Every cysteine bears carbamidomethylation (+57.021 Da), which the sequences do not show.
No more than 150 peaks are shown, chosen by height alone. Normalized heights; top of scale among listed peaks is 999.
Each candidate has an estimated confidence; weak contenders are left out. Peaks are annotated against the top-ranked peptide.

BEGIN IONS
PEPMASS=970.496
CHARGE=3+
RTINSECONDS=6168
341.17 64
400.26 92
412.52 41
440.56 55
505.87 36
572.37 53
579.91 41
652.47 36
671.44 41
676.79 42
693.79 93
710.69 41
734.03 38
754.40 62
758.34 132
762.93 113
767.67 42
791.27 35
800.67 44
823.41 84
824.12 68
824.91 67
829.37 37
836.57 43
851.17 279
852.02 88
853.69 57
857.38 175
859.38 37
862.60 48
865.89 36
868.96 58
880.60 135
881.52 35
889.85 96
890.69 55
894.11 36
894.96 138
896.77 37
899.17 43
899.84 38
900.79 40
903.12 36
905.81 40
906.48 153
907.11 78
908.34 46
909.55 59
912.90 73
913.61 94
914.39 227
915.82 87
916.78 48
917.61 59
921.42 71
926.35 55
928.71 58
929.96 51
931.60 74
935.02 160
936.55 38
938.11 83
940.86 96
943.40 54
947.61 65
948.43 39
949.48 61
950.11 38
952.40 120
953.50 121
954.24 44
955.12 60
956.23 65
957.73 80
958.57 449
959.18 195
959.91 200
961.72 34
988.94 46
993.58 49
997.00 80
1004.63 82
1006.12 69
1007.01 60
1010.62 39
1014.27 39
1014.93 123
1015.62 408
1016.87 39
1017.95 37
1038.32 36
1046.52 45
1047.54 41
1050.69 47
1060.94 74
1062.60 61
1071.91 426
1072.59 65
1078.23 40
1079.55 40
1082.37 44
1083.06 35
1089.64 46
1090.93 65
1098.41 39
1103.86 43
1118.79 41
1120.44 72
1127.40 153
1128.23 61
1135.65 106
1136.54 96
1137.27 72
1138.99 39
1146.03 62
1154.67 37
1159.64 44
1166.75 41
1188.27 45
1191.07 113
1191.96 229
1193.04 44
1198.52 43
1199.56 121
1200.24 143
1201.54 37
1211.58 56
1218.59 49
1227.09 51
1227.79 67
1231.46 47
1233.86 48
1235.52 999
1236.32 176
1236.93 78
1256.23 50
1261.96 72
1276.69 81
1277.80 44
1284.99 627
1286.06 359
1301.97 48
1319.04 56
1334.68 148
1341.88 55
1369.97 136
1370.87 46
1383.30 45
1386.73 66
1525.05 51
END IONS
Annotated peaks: [(341.17, "b4"), (400.26, "y3"), (572.37, "y5"), (671.44, "y6"), (851.17, "y14²⁺"), (857.38, "y22³⁺"), (880.60, "b9"), (906.48, "y15-H2O²⁺ or b25-H2O³⁺"), (915.82, "y15²⁺"), (958.57, "y16²⁺"), (993.58, "b10"), (1015.62, "y17²⁺"), (1071.91, "y18²⁺"), (1191.07, "y20-H2O²⁺"), (1200.24, "y20²⁺"), (1235.52, "y21²⁺"), (1284.99, "y22²⁺"), (1334.68, "y23²⁺")]
Rank 1: AVAVVAQQLLSQ[+0.9840]GEHYWEVEVGDKPR
Estimated probability: 0.55
Could also be: other (0.45)

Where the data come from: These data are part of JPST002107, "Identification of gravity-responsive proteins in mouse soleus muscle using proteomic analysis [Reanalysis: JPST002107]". The sample originates from Mus musculus. Recorded for this sample: strain: C57BL/6J; material: soleus muscle; treatment: hypergravity. The peptides come from proteins digested with trypsin. Data acquired on LTQ Orbitrap Elite. Fragment tolerance: 0.5 m/z.